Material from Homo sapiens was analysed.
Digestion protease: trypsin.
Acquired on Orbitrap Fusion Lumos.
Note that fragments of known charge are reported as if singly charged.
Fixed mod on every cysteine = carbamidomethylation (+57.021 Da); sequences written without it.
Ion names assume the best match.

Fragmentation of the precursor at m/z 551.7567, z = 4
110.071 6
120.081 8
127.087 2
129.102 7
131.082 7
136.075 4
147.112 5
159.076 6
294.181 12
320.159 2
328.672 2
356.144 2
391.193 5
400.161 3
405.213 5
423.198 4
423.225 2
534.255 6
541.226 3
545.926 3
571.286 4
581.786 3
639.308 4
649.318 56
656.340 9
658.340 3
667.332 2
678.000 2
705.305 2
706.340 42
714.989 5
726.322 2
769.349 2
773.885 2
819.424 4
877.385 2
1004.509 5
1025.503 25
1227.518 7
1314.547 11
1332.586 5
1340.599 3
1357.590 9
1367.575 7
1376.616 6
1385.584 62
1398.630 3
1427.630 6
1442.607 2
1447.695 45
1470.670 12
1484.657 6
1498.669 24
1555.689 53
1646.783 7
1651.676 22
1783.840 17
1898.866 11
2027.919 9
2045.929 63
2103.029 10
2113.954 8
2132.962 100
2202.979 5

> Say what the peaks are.
  147.112 y1 +K
  294.181 y2 +F
  423.225 y3 +E
  649.318 y5 +PE
  706.340 y6 +G
  819.424 y7 +L
  1004.509 y10 +GGA
  571.286 y11 2+ +H
  1646.783 y15
  1783.840 y16 +H
  1898.866 y17 +N(deam)
  2045.929 y18 +F
  2132.962 y19 +S
  159.076 b2 +AS
  705.305 b6
  1314.547 b12
  1385.584 b13 +A
  1498.669 b14 +L
  1555.689 b15 +G
  129.102 y1-H2O
  405.213 y3-H2O
  534.255 y4-H2O
  2027.919 y18-H2O
  1367.575 b13-H2O
  769.349 b15-H2O 2+
  131.082 a2
  1357.590 a13
  1470.670 a14
  356.144 PEE internal
  400.161 FN(deam)H internal
  110.071 immonium H
  120.081 immonium F

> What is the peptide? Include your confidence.
ASFN(deam)HFDKDHGGALGPEEFK
Reliability: probable

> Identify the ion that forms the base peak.
m/z 2132.962: y19, the last 19 residues (SFNHFDKDHGGALGPEEFK), charge 1+.

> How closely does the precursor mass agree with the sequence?
Computed m/z 551.7565, giving +0.3 ppm error.